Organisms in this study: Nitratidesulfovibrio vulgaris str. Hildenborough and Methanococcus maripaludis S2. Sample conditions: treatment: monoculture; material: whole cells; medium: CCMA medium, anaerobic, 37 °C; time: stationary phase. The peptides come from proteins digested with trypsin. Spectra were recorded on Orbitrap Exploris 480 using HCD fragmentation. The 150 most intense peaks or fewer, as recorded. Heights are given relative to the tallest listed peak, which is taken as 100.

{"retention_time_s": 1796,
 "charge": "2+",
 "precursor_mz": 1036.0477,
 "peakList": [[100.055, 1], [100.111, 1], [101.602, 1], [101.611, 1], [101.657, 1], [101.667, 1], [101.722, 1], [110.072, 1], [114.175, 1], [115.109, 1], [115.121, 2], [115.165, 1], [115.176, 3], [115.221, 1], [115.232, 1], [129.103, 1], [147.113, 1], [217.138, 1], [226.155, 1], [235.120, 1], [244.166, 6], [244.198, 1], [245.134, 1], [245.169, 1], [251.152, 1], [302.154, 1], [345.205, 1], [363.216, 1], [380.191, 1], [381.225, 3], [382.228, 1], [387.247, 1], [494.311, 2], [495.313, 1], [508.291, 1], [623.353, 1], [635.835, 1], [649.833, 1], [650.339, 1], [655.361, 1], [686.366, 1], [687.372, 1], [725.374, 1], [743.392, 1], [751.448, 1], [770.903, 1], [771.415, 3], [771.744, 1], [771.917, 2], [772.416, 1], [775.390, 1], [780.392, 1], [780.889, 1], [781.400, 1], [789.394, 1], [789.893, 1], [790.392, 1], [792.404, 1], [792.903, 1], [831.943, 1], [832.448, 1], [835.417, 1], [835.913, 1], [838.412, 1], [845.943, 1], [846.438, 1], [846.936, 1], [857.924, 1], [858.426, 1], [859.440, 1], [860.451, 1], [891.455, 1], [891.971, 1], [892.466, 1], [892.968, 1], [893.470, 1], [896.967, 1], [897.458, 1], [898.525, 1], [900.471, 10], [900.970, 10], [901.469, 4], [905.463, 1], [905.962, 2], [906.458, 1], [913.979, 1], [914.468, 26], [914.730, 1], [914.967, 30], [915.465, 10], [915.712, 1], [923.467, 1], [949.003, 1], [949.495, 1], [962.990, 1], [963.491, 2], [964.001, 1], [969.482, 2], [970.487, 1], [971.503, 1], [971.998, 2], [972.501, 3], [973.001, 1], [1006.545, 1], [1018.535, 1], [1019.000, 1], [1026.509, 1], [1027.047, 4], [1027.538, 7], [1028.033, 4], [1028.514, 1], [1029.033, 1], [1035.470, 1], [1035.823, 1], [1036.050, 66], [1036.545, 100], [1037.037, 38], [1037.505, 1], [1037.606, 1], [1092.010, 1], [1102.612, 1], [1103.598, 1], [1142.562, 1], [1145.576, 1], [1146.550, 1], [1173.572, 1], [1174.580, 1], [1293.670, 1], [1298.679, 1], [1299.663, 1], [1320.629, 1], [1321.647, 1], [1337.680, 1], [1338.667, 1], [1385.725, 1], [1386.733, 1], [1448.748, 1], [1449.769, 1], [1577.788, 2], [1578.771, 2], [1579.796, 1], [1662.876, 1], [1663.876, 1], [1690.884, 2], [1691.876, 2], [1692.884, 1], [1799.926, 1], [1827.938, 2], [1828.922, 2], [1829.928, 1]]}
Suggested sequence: MLGIDRGPEGFFKELHPK (confident)
PTMs: none
Molecular formula: C95H147N25O25S
Precursor mass error: +4.2 ppm
Protein match: H(2)/formate:CoB-CoM heterodisulfide,ferredoxin reductase subunit A (hdrA, Q6LWL2)
Organism: Methanococcus maripaludis
Neutral mass: 2070.081 Da
Peaks accounted for:
110.072  H immonium
129.103  y1-H2O
147.113  y1
217.138  a2
226.155  y2-H2O
235.120  HP internal
244.166  y2
245.134  b2
245.169  y2 iso1
251.152  LH internal
302.154  b3
363.216  y3-H2O
380.191  ELH internal
381.225  y3
382.228  y3 iso1
494.311  y4
495.313  y4 iso1
508.291  KELH internal
623.353  y5
686.366  b6
687.372  b6 iso1
725.374  b7-H2O
743.392  b7
751.448  y6
771.415  y13++
771.917  y13++ iso1
772.416  y13++ iso2
780.392  b14-H2O++
780.889  b14-H2O++ iso1
789.394  b14++
789.893  b14++ iso1
790.392  b14++ iso2
845.943  b15++
846.438  b15++ iso1
846.936  b15++ iso2
898.525  y7
905.463  b16-H2O++
905.962  b16-H2O++ iso1
906.458  b16-H2O++ iso2
913.979  y16++
914.468  b16++
914.967  b16++ iso1
915.465  b16++ iso2
962.990  b17++
963.491  b17++ iso1
964.001  b17++ iso2
969.482  b9
970.487  b9 iso1
1026.509  b10
1027.047  parent-H2O++
1027.538  parent-NH3++
1028.033  parent-NH3++ iso1
1036.050  parent++
1036.545  parent++ iso1
1102.612  y9
1145.576  a11
1173.572  b11
1174.580  b11 iso1
1320.629  b12
1385.725  y12
1386.733  y12 iso1
1448.748  b13
1577.788  b14
1662.876  a15
1663.876  a15 iso1
1690.884  b15
1691.876  b15 iso1
1692.884  b15 iso2
1799.926  a16
1827.938  b16